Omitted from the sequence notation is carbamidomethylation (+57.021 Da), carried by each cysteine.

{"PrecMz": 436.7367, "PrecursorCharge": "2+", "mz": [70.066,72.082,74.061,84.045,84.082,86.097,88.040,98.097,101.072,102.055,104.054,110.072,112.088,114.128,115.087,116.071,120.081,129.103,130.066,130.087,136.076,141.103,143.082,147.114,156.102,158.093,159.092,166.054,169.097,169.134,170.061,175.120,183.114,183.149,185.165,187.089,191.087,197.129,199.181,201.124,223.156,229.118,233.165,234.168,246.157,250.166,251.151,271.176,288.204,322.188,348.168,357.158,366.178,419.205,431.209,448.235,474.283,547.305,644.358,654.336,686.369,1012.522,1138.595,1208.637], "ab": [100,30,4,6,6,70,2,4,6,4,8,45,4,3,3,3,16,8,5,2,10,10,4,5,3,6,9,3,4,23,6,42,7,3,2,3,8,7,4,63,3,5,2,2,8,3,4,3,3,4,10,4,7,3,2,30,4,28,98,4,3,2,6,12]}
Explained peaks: immonium P at 70.066; y(5) at 644.358; immonium L/I at 86.097; a(2) at 201.124; y(1) at 175.120; immonium V at 72.082; y(3) at 448.235; y(4) at 547.305; int. PV-CO at 169.134; int. PV at 197.129; y(1)-NH3 at 158.093; b(2) at 229.118; immonium R-NH3 at 112.088; int. PVC at 357.158; y(2)-NH3 at 271.176; y(2) at 288.204; y(3)-NH3 at 431.209; a(1) at 88.040
Proposed sequence: DLPVCLR
P(correct): 0.98
Next best: none
Monoisotopic mass: 871.4586 Da; Backbone bonds with an ion: 5 of 6; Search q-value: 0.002; Taxon: Streptomyces rimosus; Residues whose order the peaks leave open: D1-L2

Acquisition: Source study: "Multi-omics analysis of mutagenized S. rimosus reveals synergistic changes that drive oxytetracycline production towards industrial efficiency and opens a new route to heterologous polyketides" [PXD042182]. Sample from Streptomyces rimosus subsp. rimosus. Conditions of this sample: material: cells. Enzyme used for proteolysis: trypsin. Mass spectrometer used: Q Exactive HF. The peak lists were processed by MaxQuant, which moves fragments of known charge to their 1+ m/z.